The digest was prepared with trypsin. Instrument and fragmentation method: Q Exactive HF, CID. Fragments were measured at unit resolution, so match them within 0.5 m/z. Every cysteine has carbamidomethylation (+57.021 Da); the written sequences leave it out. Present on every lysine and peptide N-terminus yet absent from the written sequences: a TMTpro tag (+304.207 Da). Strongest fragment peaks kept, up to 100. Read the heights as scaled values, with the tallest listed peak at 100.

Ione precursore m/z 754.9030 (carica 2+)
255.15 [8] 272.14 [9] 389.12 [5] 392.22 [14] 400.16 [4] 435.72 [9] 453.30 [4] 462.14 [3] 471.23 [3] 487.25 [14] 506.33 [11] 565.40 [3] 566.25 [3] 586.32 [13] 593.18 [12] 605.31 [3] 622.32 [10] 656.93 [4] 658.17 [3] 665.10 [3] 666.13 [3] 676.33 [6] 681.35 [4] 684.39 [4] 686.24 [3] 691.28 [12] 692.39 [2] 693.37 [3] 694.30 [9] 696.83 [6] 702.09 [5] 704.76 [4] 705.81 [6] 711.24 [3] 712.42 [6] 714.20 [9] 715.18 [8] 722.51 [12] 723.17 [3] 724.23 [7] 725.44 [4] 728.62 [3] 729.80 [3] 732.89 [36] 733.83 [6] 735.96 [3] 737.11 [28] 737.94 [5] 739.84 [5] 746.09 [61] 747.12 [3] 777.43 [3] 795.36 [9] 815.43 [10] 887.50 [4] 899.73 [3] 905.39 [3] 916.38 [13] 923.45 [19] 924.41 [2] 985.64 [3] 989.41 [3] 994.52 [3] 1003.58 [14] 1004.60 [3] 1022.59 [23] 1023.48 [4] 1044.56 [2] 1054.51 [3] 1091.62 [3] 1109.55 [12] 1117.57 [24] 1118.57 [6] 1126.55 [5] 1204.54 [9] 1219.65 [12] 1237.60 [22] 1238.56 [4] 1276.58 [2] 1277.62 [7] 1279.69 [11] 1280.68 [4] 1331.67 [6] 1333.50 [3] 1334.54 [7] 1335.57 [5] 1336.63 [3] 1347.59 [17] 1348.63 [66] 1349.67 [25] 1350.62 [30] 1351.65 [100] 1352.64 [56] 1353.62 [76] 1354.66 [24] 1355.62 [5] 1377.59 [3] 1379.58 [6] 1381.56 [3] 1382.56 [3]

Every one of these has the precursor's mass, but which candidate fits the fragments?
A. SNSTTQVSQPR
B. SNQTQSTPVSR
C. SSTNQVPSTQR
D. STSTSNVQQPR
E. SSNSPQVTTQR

Option A.

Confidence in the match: 99%
Explained peaks: 746.09 precursor-H2O++ | 1117.57 y10 | 1022.59 b7 | 1237.60 b9 | 923.45 b6 | 487.25 y4 | 1003.58 y9 | 392.22 b1 | 586.32 y5 | 916.38 y8 | 1109.55 b8 | 593.18 b3 | 1219.65 b9-H2O | 506.33 b2 | 815.43 y7 | 694.30 b4 | 272.14 y2 | 795.36 b5 | 255.15 y2-NH3 | 1118.57 y10 13C | 676.33 b4-H2O | 1238.56 b9 13C | 1023.48 b7 13C | 400.16 y3 | 565.40 a3 | 777.43 b5-H2O | 994.52 a7 | 905.39 b6-H2O | 1091.62 b8-H2O | 924.41 b6 13C